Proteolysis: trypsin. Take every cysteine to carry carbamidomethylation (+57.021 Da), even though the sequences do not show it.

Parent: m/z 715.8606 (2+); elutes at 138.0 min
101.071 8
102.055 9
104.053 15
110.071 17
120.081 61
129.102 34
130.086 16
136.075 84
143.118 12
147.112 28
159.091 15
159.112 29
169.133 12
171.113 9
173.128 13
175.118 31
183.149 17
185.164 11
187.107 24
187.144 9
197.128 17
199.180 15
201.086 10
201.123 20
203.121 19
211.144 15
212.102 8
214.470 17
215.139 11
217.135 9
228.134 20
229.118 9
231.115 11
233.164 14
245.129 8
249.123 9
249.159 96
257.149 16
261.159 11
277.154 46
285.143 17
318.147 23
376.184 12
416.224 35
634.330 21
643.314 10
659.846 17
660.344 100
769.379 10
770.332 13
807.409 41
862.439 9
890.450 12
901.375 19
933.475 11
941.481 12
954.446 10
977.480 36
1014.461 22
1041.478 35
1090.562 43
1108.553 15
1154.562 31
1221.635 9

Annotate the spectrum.
175.118 (y1), 416.224 (y4), 660.344 (y6), 807.409 (y7), 954.446 (y8), 1041.478 (y9), 1154.562 (y10), 634.330 (y11++), 277.154 (b2), 643.314 (y6-NH3), 890.450 (y8-CH4SO), 977.480 (y9-CH4SO), 1090.562 (y10-CH4SO), 249.159 (a2), 173.128 (int LS-CO), 201.123 (int LS), 217.135 (int FP-CO), 245.129 (int FP), 104.053 (immonium M), 120.081 (immonium F), 136.075 (immonium Y)

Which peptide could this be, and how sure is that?
YILSM(ox)FPFPSGR 0.99

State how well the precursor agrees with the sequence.
Calc. m/z 715.8605, error +0.2 ppm.

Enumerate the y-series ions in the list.
y1, y4, y6, y7, y8, y9, y10 and y11.

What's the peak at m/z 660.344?
The peak at m/z 660.344 is the ion y6, which here means the last 6 residues (PFPSGR), charge 1+.

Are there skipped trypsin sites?
Zero.